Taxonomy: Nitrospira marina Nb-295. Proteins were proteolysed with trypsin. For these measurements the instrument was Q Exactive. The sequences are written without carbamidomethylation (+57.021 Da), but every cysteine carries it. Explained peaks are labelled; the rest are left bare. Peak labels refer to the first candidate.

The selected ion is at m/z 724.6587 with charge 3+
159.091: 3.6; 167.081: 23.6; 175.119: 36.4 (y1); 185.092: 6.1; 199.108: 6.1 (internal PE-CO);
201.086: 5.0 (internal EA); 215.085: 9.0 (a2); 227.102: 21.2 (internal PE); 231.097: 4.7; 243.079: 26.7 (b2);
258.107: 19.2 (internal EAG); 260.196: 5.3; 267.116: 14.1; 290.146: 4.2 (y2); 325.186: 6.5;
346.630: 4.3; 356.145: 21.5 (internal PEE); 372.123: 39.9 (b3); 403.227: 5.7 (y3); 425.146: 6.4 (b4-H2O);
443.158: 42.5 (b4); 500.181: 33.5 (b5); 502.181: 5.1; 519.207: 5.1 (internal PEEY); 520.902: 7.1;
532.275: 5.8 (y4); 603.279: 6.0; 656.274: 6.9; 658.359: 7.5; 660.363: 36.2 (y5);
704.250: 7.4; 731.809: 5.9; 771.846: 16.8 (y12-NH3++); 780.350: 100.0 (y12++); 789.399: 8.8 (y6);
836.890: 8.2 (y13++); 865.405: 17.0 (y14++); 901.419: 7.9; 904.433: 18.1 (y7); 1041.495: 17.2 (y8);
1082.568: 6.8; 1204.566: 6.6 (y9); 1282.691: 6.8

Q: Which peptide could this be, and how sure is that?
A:
1. [-17.0265]-QMEAGLPEEYHDEKELDR, 0.99

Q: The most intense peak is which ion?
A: You are looking at y12++ at m/z 780.350, which corresponds to the last 12 residues (PEEYHDEKELDR), charge 2+.

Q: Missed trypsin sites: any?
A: 1 altogether: after K14.

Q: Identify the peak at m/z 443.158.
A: m/z 443.158 is b4: the first 4 residues (QMEA), charge 1+.

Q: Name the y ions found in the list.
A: y1, y2, y3, y4, y5, y6, y7, y8, y9, y12, y13 and y14.